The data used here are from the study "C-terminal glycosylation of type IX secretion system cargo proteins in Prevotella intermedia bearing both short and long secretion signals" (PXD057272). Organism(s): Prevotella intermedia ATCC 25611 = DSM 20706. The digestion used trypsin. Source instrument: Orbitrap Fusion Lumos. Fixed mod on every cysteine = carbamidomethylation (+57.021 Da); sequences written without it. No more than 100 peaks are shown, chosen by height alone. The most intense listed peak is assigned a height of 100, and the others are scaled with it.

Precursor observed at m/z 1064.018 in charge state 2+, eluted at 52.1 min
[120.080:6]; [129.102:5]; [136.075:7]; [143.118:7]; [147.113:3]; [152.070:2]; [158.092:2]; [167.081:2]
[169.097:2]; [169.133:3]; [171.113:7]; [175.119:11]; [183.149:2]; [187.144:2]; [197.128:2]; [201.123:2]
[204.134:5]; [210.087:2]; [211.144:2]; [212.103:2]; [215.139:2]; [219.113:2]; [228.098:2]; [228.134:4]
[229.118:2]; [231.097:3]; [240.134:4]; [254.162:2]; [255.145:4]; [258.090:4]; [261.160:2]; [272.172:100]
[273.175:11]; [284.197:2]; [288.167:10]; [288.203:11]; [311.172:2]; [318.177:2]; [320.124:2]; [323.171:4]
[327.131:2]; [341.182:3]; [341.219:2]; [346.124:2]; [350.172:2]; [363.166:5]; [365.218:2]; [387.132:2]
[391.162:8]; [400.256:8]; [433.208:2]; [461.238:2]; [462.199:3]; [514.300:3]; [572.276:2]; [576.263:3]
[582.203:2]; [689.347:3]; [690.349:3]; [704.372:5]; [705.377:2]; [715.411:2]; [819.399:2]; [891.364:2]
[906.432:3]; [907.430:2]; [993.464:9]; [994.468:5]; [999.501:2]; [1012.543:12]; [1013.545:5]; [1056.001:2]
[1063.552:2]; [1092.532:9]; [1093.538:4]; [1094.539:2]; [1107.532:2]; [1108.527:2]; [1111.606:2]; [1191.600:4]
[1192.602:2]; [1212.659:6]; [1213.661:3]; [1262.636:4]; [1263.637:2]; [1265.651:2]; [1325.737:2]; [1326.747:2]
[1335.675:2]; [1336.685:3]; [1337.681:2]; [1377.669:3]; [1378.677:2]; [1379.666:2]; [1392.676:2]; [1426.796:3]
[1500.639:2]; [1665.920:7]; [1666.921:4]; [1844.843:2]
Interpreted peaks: 120.080 -> Imm-F, 129.102 -> y1-H2O, 136.075 -> Imm-Y, 147.113 -> y1, 204.134 -> y2, 258.090 -> b2, 387.132 -> b3, 400.256 -> y4, 514.300 -> y5, 891.364 -> b7, 1500.639 -> b12
Sequences that fit:
1. [Delta:H(2)C(2)]-CAENDKFYAFLDINPVGK - 40%